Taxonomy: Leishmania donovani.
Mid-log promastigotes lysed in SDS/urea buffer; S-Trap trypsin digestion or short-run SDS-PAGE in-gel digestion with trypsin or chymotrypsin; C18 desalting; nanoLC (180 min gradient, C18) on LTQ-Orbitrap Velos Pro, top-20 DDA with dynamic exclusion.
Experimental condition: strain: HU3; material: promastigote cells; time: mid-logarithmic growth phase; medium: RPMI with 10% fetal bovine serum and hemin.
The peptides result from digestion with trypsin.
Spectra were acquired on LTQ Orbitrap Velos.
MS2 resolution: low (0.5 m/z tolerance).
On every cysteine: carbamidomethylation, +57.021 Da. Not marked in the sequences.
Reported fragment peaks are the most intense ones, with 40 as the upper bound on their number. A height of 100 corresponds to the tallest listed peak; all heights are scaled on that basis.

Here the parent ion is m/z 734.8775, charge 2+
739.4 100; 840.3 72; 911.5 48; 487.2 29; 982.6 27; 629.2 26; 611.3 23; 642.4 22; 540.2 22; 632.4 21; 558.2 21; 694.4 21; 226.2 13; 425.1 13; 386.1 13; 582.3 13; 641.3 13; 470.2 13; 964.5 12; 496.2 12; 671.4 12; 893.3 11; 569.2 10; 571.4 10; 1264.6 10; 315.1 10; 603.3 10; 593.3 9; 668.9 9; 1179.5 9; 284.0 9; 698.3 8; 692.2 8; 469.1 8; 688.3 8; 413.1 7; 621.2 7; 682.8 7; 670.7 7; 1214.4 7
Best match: GAADTAAATPAPVAER
Confidence in the match: 99%
Mods: none | Formula: C61H101N19O23 | Theoretical neutral mass: 1467.7318 Da | Mass error: +5.9 ppm | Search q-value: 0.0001 | Precursor neutral mass: 1467.740 Da | Order not shown by the fragments: G1-A2, A3-D4, T5-A6, P12-R16
What each peak is: 739.4 [y7]; 840.3 [y8]; 911.5 [y9]; 487.2 [b6]; 982.6 [y10]; 629.2 [b8]; 611.3 [b8-H2O]; 642.4 [y6]; 540.2 [b7-H2O]; 558.2 [b7]; 964.5 [y10-H2O]; 571.4 [y5]; 315.1 [b4]; 469.1 [b6-H2O]; 670.7 [y14++]